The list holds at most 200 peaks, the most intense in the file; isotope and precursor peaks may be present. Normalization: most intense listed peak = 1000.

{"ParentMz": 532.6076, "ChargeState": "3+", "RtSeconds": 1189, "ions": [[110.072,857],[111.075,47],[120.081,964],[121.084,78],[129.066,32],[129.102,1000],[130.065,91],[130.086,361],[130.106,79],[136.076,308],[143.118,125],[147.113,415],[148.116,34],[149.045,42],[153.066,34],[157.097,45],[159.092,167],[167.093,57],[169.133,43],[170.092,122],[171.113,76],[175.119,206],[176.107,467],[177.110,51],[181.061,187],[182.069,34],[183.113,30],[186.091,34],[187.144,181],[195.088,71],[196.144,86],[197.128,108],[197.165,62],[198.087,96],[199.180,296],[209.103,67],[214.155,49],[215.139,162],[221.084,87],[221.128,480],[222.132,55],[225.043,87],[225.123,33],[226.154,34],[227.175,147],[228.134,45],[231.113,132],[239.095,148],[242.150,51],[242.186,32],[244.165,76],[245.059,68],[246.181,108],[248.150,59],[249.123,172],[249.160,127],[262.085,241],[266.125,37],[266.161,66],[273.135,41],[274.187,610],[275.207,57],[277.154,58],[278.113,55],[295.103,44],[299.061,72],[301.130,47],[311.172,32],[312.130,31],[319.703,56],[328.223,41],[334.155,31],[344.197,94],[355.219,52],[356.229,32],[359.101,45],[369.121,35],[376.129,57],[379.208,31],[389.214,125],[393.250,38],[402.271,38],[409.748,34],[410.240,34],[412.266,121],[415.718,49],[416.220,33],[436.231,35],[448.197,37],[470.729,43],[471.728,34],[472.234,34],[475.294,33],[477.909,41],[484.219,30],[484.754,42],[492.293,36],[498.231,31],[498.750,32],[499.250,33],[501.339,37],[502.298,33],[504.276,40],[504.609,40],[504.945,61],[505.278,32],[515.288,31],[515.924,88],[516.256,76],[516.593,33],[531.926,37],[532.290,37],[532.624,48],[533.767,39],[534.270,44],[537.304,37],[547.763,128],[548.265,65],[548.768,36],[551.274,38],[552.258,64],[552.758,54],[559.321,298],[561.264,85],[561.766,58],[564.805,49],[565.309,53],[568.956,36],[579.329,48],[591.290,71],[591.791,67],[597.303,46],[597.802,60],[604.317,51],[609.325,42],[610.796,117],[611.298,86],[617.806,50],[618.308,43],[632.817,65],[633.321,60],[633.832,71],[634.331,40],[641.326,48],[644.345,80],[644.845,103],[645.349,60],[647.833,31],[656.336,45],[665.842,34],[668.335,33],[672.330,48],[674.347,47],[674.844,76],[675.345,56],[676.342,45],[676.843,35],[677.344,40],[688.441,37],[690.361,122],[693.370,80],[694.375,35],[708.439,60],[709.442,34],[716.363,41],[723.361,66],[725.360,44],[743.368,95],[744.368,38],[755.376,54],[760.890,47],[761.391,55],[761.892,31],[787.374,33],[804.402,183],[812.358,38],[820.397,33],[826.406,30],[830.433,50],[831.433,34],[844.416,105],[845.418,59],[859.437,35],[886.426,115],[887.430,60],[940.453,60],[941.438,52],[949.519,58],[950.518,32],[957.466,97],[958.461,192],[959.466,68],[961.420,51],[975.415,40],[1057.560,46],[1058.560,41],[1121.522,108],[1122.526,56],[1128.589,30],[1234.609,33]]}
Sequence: FTLLYNTSEN[Deamidated]HKK [0.98]
Mods: deamidation on N10; Chemical formula: C72H110N18O23; Bond coverage: 10 of 12; Species: Aliivibrio salmonicida; Observed mass: 1594.801 Da
Identified fragments: 110.07 imm. H, 111.08 imm. H M+1, 120.08 imm. F, 121.08 imm. F M+1, 129.10 y1-18, 130.09 y1-17, 130.11 y1-18 M+1, 136.08 imm. Y, 147.11 y1, 148.12 y1 M+1, 221.13 a2, 222.13 a2 M+1, 231.11 b2-18, 249.12 b2, 275.21 y2, 328.22 int. TLL, 344.20 b3-18, 412.27 y3, 470.73 y8-18(2+), 475.29 b4, 552.26 y9-18(2+), 552.76 y9-18(2+) M+1, 561.26 y9(2+), 561.77 y9(2+) M+1, 617.81 y10(2+), 618.31 y10(2+) M+1, 656.34 y5, 674.35 y11(2+), 674.84 y11(2+) M+1, 675.35 y11(2+) M+2, 716.36 y12-17(2+), 725.36 b12(2+), 743.37 y6, 744.37 y6 M+1, 826.41 y7-18, 844.42 y7, 845.42 y7 M+1, 940.45 y8-18, 941.44 y8-17, 958.46 y8, 959.47 y8 M+1, 1121.52 y9, 1122.53 y9 M+1, 1234.61 y10

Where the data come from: The biological material was derived from Aliivibrio salmonicida LFI1238. Sample conditions: strain: LFI1238; medium: minimal medium with 1% beta-chitin as sole carbon source; time: mid-exponential phase. The peptides result from digestion with trypsin. Spectra were recorded on Q Exactive using HCD fragmentation.